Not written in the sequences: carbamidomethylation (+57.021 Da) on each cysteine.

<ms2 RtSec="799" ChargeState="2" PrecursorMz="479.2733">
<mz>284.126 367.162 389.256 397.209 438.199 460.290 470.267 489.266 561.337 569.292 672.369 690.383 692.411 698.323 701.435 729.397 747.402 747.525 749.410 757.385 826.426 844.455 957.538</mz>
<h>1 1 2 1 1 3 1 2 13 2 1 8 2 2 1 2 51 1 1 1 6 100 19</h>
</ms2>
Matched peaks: y3 +ITR at 389.256, y4 +A at 460.290, y5 +T at 561.337, y6 +Q(deam) at 690.383, y7 +G at 747.402, y8 +P at 844.455, b4 at 397.209, b6 +TA at 569.292, y6-H2O at 672.369, y7-H2O at 729.397, precursor-H2O^2 at 470.267, precursor at 957.538, int PGQ(deam) at 284.126
Peptide matches:
1) IPGQ(deam)TAITR | 99%
PTMs: deamidation on Q4 | Elemental formula: C41H72N12O14 | Calculated monoisotopic mass: 956.5291 Da | Precursor error: +3.1 ppm | Bonds covered: 6 of 8 | Observed mass: 956.532 Da | Residues whose order the peaks leave open: I7-R9

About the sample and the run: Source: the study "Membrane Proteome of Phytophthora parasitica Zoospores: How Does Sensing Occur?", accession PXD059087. The sample comes from Phytophthora nicotianae. The proteins were cleaved with trypsin. What were the spectra measured on? timsTOF Pro.